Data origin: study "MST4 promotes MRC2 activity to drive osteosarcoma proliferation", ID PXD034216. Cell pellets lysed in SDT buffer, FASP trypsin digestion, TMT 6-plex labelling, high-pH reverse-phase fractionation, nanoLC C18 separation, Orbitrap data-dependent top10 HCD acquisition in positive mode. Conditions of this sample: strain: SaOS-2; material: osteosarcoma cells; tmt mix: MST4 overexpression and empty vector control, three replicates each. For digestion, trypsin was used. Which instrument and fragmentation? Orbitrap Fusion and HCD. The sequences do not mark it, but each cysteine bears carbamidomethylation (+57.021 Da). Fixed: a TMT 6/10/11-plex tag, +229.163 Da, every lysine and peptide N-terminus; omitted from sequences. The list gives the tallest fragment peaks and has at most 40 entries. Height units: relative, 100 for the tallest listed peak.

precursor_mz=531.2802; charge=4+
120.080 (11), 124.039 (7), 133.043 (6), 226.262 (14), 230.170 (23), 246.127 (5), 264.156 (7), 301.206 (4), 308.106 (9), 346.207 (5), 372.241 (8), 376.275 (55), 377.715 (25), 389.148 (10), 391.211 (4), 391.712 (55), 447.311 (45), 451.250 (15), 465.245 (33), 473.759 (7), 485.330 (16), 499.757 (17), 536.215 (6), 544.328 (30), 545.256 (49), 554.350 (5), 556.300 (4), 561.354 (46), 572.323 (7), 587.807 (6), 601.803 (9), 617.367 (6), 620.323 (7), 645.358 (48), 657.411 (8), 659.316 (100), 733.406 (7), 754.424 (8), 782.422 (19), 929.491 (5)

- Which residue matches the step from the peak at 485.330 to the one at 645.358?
  The separation is 160.028, consistent with cysteine (C) with carbamidomethylation at residue mass 160.031.

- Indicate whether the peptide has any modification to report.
  No, none.

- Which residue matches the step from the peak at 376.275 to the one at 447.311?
  The separation is 71.036, consistent with alanine (A) at residue mass 71.037.

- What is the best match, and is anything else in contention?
  AALCHFCIDMLNAK
Reliability: firm
Could also be: -

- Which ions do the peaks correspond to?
    376.275 y1
  447.311 y2
  561.354 y3
  301.206 b1
  372.241 b2
  485.330 b3
  645.358 b4
  782.422 b5
  391.712 b5++
  929.491 b6
  465.245 b6++
  545.256 b7++
  601.803 b8++
  659.316 b9++
  544.328 y3-NH3
  657.411 y4-NH3
  617.367 a4
  754.424 a5
  308.106 internal FC
  389.148 internal CID
  536.215 internal FCID
  120.080 imm. F
  133.043 imm. C(cam)
  230.170 whole tag

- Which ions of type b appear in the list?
  b1, b2, b3, b4, b5, b6, b7, b8 and b9.

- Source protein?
  Alpha-soluble NSF attachment protein (NAPA, P54920), residues 209 to 222.

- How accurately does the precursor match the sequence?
  The theoretical value, m/z 531.2808, yields a relative error of -1.0 ppm.

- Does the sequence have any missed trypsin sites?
  Missed cleavages: none.